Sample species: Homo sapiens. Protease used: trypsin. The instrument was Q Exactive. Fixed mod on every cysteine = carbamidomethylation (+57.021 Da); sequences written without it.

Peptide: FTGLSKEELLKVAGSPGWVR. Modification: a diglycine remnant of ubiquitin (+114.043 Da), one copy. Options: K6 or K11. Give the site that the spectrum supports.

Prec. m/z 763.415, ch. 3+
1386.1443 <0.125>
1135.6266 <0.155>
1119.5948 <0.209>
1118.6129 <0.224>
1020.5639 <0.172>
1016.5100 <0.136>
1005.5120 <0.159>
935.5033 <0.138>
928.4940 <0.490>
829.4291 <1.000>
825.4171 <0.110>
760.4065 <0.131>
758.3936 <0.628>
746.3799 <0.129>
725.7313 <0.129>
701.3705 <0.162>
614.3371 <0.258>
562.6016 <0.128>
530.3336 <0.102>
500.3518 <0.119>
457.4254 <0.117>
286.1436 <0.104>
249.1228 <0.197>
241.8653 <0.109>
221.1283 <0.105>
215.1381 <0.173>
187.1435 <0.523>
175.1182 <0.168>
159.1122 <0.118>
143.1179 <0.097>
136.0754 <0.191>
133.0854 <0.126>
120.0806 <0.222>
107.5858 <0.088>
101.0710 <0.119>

Putting the modification on K11 matches b9 at 1005.5120 and b10 at 1118.6129; putting it on K6 does not. With the modification at K11, the peptide reads FTGLSKEELLK(gg)VAGSPGWVR.

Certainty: 0.98
Labelled peaks: imm. F 120.0806, y1 175.1182, a2 221.1283, b2 249.1228, y5 614.3371, y6 701.3705, b7-NH3 746.3799, y7 758.3936, y8 829.4291, y9 928.4940, y16++ 935.5033, b9 1005.5120, y18++ 1020.5639, b10 1118.6129